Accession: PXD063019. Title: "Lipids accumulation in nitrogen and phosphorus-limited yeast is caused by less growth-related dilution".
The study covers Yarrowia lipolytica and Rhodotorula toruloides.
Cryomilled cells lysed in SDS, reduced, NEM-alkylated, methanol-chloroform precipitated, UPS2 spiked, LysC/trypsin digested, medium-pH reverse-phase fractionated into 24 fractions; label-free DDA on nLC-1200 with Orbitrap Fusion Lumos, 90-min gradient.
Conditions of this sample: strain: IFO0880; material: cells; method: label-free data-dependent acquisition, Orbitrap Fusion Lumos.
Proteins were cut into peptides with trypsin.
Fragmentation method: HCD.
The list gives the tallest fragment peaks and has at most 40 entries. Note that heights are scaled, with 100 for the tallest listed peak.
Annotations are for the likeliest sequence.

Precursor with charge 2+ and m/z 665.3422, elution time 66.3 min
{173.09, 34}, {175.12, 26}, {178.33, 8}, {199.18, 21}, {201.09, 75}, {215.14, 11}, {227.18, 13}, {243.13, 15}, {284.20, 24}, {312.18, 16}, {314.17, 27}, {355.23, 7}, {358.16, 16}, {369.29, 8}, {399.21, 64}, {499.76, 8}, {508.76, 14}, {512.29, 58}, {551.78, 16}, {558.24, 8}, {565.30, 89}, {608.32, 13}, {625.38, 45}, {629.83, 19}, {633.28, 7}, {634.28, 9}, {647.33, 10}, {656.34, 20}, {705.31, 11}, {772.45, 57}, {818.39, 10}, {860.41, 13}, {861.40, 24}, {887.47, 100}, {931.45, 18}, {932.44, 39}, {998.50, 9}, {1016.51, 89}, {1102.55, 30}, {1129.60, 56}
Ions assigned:
- y1, 175.12
- y2, 312.18
- y3, 399.21
- y4, 512.29
- y5, 625.38
- y6, 772.45
- y7, 887.47
- y8, 1016.51
- y8 2+, 508.76
- y9, 1129.60
- y9 2+, 565.30
- y10 2+, 629.83
- b2, 201.09
- b3, 314.17
- b5, 558.24
- b6, 705.31
- b7, 818.39
- y8-H2O, 998.50
- y8-H2O 2+, 499.76
- a2, 173.09
- precursor-H2O 2+, 656.34
- int. LL-CO, 199.18
- int. EL-CO, 215.14
- int. LL, 227.18
- int. EL, 243.13
- int. LED, 358.16
Possible sequences:
  AELEDFLLSHR | 99%
Molecular formula: C59H92N16O19
Mass error: -2.0 ppm
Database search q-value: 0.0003
Measured neutral mass: 1328.670 Da
Order taken from the database: none